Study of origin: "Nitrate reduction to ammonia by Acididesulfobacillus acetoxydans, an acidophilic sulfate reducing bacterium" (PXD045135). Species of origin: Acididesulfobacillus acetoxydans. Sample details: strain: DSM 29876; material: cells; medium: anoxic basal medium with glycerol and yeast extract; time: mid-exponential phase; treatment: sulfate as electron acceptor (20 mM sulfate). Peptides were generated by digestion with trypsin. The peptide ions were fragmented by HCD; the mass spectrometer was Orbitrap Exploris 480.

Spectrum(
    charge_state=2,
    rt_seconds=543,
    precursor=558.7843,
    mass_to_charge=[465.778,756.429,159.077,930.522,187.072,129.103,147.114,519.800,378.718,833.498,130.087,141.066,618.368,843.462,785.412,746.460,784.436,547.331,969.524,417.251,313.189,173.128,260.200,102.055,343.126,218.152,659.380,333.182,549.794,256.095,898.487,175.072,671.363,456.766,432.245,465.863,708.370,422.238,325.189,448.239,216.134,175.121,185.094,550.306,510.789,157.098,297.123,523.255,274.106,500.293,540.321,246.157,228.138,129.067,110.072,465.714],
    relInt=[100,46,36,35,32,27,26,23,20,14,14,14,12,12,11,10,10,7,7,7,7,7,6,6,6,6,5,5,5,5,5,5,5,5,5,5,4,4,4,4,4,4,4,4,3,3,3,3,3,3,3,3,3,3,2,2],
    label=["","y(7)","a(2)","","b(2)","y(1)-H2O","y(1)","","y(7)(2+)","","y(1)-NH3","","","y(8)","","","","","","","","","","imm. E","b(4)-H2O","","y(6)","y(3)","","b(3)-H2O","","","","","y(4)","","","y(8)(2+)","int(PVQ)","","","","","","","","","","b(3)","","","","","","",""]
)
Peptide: GESSPVQVGEK
Confidence: 99%
Bond coverage: 7 of 10 | Protein: 4TM region of DNA translocase FtsK/SpoIIIE (DEACI_0382, A0A8S0XZI9) | Precursor neutral mass: 1115.554 Da
Probable second peptide in the scan: GEPSKAGVMLK/2 at m/z 558.81, with y(2) (260.20), y(5) (547.33), y(6) (618.37), y(7) (746.46), y(8) (833.50)